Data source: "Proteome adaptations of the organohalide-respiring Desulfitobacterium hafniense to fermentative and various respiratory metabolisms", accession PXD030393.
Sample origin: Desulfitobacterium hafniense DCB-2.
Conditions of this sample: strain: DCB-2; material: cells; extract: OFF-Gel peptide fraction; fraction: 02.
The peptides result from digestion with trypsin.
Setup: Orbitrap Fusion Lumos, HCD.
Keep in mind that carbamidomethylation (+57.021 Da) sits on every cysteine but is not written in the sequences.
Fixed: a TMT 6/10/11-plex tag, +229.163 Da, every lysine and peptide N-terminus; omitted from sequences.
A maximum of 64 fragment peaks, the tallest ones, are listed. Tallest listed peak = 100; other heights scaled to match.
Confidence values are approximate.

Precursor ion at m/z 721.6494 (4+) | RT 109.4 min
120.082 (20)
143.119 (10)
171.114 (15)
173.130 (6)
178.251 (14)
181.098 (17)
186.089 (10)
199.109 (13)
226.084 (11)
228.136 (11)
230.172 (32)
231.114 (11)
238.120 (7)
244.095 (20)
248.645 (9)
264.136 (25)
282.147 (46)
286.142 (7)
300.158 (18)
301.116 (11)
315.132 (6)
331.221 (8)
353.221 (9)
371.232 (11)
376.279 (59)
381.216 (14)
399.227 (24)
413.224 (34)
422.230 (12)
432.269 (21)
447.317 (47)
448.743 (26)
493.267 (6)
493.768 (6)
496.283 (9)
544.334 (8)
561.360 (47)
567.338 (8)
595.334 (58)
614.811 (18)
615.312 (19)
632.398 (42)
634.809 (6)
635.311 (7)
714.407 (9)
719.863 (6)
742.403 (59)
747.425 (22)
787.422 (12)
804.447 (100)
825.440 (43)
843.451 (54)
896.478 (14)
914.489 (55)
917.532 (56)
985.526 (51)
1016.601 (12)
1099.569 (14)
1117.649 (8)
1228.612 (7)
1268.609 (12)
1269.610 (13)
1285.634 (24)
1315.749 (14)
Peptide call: TTYFTAANEGIGLPTTVIGDANAK (confidence 0.99)
Mods: only the fixed ones | Elemental formula: C123[13C]8H209N29[15N]2O41 | Calculated mass: 2882.5431 Da | Error: +8.8 ppm | Explained intensity: 83% | Cleavages seen: 20 of 23 | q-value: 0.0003 | Precursor neutral mass: 2882.568 Da | Peptide ends: one end was not made by the enzyme | Order not shown by the fragments: I11-L13, P14-T15
Identified fragments:
120.082 (20) = immonium F
143.119 (10) = GI-CO internal
171.114 (15) = GI internal
173.130 (6) = unassigned
178.251 (14) = unassigned
181.098 (17) = PT-H2O internal
186.089 (10) = AN internal
199.109 (13) = PT internal
226.084 (11) = NE-H2O internal
228.136 (11) = GIG internal
230.172 (32) = intact tag
231.114 (11) = unassigned
238.120 (7) = unassigned
244.095 (20) = NE internal
248.645 (9) = unassigned
264.136 (25) = unassigned
282.147 (46) = EGI-H2O internal
286.142 (7) = IGD internal
300.158 (18) = EGI internal
301.116 (11) = NEG internal
315.132 (6) = ANE internal
331.221 (8) = b1
353.221 (9) = unassigned
371.232 (11) = TVIG internal
376.279 (59) = y1
381.216 (14) = unassigned
399.227 (24) = PTTV internal
413.224 (34) = unassigned
422.230 (12) = unassigned
432.269 (21) = b2
447.317 (47) = y2
448.743 (26) = unassigned
493.267 (6) = unassigned
493.768 (6) = unassigned
496.283 (9) = unassigned
544.334 (8) = y3-NH3
561.360 (47) = y3
567.338 (8) = a3
595.334 (58) = b3
614.811 (18) = unassigned
615.312 (19) = unassigned
632.398 (42) = y4
634.809 (6) = unassigned
635.311 (7) = unassigned
714.407 (9) = a4
719.863 (6) = unassigned
742.403 (59) = b4
747.425 (22) = y5
787.422 (12) = y6-NH3
804.447 (100) = y6
825.440 (43) = b5-H2O
843.451 (54) = b5
896.478 (14) = b6-H2O
914.489 (55) = b6
917.532 (56) = y7
985.526 (51) = b7
1016.601 (12) = y8
1099.569 (14) = b8
1117.649 (8) = y9
1228.612 (7) = b9
1268.609 (12) = b10-NH3
1269.610 (13) = b10-NH3+i
1285.634 (24) = b10
1315.749 (14) = y11